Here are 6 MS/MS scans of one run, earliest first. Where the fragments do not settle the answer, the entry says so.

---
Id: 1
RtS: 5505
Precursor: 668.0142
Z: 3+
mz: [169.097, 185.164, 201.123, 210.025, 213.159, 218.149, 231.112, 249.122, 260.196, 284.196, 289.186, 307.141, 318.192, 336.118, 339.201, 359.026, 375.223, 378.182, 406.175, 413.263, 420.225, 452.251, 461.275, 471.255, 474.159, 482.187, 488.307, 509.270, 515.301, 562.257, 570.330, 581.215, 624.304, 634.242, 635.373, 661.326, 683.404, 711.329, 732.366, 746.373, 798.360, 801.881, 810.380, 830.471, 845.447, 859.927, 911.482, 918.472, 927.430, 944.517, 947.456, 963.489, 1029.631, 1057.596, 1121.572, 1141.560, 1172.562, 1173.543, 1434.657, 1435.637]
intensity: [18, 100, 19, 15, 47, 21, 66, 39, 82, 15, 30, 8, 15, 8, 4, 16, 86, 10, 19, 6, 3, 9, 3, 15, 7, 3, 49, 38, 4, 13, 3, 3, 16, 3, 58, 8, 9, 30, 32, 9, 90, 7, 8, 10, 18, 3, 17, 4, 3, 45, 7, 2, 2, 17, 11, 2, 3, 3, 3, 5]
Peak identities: 218.149 = y2 +AK | 289.186 = y3 +A | 452.251 = y4 +Y | 509.270 = y5 +G | 624.304 = y6 +D | 711.329 = y7 +S | 798.360 = y8 +S | 1172.562 = y11 +NLF | 1434.657 = y13 +DF | 810.380 = y14^2 +K[Carbamidomethyl] | 859.927 = y15^2 +V | 213.159 = b2 +LV | 284.196 = b3 +A | 683.404 = b6 +VK[Carbamidomethyl]D | 830.471 = b7 +F | 944.517 = b8 +N | 1057.596 = b9 +L | 201.123 = y2-NH3 | 927.430 = y9-H2O | 801.881 = y14-NH3^2 | 185.164 = a2 | 336.118 = internal DGY | 471.255 = internal AVK[Carbamidomethyl]D | 562.257 = internal K[Carbamidomethyl]DFN
Suggested sequence: LVAVK[Carbamidomethyl]DFNLFSSDGYAAK
Chance of being right: 0.75

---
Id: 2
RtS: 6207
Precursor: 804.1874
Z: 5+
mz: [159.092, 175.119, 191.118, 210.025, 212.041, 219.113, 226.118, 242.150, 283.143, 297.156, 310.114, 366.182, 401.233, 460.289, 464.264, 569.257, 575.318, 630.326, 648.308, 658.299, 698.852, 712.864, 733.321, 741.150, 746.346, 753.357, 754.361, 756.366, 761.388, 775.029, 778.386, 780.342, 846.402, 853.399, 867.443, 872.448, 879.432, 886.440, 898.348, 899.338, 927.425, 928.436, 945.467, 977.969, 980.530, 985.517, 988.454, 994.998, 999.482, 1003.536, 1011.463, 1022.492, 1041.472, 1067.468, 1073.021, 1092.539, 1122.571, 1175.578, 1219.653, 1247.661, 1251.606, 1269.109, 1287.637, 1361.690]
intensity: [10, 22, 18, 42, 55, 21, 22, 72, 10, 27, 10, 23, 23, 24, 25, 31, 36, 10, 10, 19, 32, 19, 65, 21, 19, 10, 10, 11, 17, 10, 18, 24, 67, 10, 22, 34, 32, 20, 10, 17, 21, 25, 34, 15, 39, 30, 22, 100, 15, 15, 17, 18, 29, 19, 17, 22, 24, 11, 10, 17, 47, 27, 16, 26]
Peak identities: 175.119 = y1 +R | 464.264 = y4 +AAF | 872.448 = y8 | 985.517 = y9 +L | 1122.571 = y10 +H | 630.326 = y11^2 +H | 698.852 = y12^2 +H | 756.366 = y13^2 +D | 945.467 = y25^3 | 310.114 = b3 +GDH | 780.342 = b7 | 927.425 = b8 +F | 1067.468 = b10-H2O | 928.436 = b18-NH3^2 | 226.118 = internal GPA | 297.156 = internal PAQ | 366.182 = internal AFF | 159.092 = immonium W
Suggested sequence: GDHLWNGFTGPAQVSSAFFKELDDHHHLGHVDAAFR at M+1
Chance of being right: 0.90

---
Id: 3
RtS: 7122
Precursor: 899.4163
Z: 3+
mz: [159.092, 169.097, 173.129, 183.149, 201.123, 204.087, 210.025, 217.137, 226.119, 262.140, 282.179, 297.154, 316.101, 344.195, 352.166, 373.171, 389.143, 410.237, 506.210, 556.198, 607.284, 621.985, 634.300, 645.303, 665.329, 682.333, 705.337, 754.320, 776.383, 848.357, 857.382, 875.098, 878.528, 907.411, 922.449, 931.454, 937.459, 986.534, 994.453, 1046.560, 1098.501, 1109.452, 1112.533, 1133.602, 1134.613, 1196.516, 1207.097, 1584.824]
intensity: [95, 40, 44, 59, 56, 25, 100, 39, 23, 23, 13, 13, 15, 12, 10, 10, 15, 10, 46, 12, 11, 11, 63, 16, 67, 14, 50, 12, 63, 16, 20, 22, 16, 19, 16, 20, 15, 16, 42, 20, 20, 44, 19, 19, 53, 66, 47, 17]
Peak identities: 262.140 = y2 +DK | 506.210 = y4 +DE | 634.300 = y5 +K | 705.337 = y6 +A | 776.383 = y7 +A | 907.411 = y8 +M | 994.453 = y9 +S | 1196.516 = y11 +SD | 201.123 = b2 +IS | 373.171 = y3-H2O | 297.154 = b3-H2O | 173.129 = a2 | 389.143 = internal SWD | 159.092 = immonium W
Suggested sequence: ISNSWDMFKEFLSDSMAAKDEDK at M+2
Chance of being right: 0.90

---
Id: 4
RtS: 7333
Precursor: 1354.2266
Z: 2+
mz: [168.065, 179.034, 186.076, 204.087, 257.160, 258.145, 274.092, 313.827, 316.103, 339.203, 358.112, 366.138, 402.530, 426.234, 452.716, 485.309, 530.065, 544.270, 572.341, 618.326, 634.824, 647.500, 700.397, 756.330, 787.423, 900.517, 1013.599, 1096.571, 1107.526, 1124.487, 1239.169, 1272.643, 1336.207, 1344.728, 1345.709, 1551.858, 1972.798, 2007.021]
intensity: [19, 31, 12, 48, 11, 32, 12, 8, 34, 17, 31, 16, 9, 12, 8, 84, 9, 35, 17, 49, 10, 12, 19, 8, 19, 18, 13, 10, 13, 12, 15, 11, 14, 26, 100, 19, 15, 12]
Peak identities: 485.309 = y4 | 572.341 = y5 +S | 700.397 = y7 +GA | 787.423 = y8 +S | 900.517 = y9 +L | 1013.599 = y10 +I | 1239.169 = y23^2 | 426.234 = b4 | 2007.021 = b18 | 257.160 = y2-H2O | 258.145 = y2-NH3 | 1344.728 = precursor-H2O^2 | 339.203 = internal PLQ
Suggested sequence: QTPVPEEGREVLMQVILSGASPLQK at M+1
Chance of being right: 0.45
Next best: QTPVPEEGREVLMQVLLSGASPLQK at M+1, 0.45

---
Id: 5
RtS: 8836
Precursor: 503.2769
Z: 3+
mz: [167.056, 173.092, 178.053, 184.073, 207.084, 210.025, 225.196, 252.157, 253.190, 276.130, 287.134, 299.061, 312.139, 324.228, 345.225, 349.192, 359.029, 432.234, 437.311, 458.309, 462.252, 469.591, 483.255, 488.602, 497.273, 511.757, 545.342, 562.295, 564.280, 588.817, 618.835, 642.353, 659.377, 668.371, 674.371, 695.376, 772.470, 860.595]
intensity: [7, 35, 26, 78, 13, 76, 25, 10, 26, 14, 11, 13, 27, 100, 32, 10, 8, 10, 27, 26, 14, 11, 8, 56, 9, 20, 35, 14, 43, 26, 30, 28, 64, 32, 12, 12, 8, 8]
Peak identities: 345.225 = y3 +GLR | 458.309 = y4 +L | 545.342 = y5 +S | 772.470 = y7 +LN | 562.295 = y10^2 +AE[Cation:Ca]L | 618.835 = y11^2 +L | 668.371 = y12^2 +V | 173.092 = b2 +TA | 642.353 = y6-NH3 | 695.376 = y13-NH3^2 | 497.273 = precursor-H2O^3
Suggested sequence: TAVLAELLNSLGLR with a calcium ion in place of two protons (+37.947 Da) (unlocalised)
Chance of being right: 0.90

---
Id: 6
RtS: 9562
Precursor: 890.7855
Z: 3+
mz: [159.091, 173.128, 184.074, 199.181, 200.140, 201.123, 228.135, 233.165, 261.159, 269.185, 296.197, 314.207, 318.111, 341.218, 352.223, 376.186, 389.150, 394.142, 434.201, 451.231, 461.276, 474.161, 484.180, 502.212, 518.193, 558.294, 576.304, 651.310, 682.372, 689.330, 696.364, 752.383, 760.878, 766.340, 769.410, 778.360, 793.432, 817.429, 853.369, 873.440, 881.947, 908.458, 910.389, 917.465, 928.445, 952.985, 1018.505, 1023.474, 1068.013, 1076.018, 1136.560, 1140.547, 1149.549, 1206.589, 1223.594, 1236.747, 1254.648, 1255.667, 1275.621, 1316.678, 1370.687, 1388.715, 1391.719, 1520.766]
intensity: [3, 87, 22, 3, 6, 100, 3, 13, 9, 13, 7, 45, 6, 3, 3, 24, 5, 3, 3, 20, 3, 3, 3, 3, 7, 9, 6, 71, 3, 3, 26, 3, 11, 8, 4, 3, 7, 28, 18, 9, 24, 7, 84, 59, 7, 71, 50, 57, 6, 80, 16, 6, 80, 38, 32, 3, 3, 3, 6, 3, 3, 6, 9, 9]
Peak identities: none made
Suggested sequence: unassigned

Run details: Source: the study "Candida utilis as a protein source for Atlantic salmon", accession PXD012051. Sample origin: Salmo salar. Experimental condition: material: blood plasma. Protease for the digest: trypsin. Analysis was carried out on Q Exactive.